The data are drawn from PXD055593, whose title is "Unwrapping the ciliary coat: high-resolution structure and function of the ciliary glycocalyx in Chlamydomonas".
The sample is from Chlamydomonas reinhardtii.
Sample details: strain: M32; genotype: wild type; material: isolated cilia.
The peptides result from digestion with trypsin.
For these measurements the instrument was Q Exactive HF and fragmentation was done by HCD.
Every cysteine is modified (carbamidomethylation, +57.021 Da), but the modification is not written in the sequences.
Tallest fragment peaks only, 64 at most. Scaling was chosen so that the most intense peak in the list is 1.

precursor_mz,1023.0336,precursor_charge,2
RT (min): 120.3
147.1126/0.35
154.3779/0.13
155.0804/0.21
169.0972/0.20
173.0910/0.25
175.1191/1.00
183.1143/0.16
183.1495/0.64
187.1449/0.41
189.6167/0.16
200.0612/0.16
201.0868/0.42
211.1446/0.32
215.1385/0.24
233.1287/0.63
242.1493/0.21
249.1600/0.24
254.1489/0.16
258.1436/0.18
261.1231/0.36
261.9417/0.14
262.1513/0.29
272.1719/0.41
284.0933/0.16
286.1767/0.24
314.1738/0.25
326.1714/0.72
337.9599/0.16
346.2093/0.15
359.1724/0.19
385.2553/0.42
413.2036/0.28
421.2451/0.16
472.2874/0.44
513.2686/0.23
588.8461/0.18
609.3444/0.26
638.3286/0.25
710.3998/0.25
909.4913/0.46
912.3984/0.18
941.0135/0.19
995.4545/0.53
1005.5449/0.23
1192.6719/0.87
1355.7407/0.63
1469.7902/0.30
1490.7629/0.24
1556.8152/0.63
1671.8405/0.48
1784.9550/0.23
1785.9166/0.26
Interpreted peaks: int(AT-18) 155.0804 | int(AT) 173.0910 | y1 175.1191 | int(PL-28) 183.1495 | int(PL) 211.1446 | a2 233.1287 | int(IQ) 242.1493 | b2 261.1231 | int(PLD) 326.1714 | a3 346.2093 | y3 385.2553 | int(PLDS) 413.2036 | y4 472.2874 | y5 609.3444 | y6 710.3998 | y8 909.4913 | y9-17 1005.5449 | y11 1192.6719 | y12 1355.7407 | y13 1469.7902 | y14 1556.8152 | y15 1671.8405
Proposed sequence: YPLDSNYGIIQATHSPLR
P(correct): 99%
Alternatives: none
PTMs: none | Precursor error: +7.3 ppm | Matched intensity: 58% | Bond coverage: 12 of 17 | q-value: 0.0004 | Species: Chlamydomonas reinhardtii